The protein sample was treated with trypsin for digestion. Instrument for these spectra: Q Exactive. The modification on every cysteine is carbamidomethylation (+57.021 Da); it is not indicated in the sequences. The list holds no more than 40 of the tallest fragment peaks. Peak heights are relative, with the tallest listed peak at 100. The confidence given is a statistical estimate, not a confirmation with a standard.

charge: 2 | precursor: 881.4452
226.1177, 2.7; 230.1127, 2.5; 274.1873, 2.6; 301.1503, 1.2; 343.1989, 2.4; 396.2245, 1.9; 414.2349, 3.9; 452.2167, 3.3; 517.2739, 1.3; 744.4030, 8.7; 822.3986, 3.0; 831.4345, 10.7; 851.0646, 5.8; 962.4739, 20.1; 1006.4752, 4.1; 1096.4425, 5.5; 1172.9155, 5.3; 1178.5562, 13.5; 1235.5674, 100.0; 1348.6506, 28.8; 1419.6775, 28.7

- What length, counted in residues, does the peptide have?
  Residues: 18.

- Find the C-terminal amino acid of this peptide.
  The residue is arginine (R).

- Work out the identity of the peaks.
  274.1873 y2 +VR, 517.2739 y4 +QD, 744.4030 y7 +GGI, 831.4345 y8 +S, 962.4739 y9 +M, 1178.5562 y11 +SE, 1235.5674 y12 +G, 1348.6506 y13 +L, 1419.6775 y14 +A, 230.1127 b3 +SAA, 343.1989 b4 +I, 414.2349 b5 +A, 396.2245 b5-H2O

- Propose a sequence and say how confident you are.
  SAAIALGSEMSGGIQDVR (prob. 99%)

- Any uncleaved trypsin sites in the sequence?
  The peptide contains none.

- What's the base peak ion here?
  mz=1235.5674; ion=y12; description=the last 12 residues (GSEMSGGIQDVR), charge 1+

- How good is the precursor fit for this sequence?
  The computed m/z is 881.4436; the error is therefore +1.8 ppm.

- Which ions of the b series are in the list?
  b3, b4 and b5.